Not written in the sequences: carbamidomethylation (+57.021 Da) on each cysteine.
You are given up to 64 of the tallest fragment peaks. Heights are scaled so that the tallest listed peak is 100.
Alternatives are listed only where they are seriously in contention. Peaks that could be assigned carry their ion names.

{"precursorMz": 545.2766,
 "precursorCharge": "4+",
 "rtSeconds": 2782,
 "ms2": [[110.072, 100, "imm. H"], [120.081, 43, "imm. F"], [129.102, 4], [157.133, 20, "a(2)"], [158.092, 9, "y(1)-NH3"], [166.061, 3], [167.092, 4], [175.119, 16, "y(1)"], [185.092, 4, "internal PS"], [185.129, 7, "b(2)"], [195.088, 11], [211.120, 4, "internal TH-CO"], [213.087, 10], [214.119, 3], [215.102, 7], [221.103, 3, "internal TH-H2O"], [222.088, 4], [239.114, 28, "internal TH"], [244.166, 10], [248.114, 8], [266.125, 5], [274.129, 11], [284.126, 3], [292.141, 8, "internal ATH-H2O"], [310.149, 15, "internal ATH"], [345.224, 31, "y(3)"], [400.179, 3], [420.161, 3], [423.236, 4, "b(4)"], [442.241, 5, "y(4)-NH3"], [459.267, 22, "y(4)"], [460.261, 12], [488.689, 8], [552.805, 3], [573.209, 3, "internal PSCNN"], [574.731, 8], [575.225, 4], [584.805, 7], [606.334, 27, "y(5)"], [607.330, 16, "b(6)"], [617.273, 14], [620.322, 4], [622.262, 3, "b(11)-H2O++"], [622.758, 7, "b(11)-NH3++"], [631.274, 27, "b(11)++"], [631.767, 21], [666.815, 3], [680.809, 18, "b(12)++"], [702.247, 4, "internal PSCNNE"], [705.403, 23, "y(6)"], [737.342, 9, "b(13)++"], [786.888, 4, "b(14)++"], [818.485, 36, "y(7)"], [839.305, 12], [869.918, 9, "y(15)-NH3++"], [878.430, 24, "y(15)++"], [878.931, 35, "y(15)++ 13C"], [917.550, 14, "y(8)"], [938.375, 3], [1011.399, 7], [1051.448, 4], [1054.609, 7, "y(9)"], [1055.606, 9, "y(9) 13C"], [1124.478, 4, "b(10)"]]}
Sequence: LATHPSCNNEHVIVFNGIR
Probability correct: 0.99
Alternative assignments: none
PTMs: only the fixed ones
Molecular formula: C94H148N30O28S
Monoisotopic mass: 2177.0800 Da
Intensity explained: 75%
Backbone bonds with an ion: 11 of 18
From protein: Cubilin (CUBN, O60494)
Protein's organism: Homo sapiens
Precursor neutral mass: 2177.077 Da
Order not shown by the fragments: L1-A2, T3-H4, P5-S6, C7-E10, G17-I18

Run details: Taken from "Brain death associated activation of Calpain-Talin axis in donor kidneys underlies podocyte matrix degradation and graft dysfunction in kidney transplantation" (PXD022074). Source organism: Homo sapiens. Experimental condition: run type: fraction series; material: kidney cortex biopsy, pooled; fraction: gel slice 01. The peptides result from digestion with trypsin. Recorded on Q Exactive HF.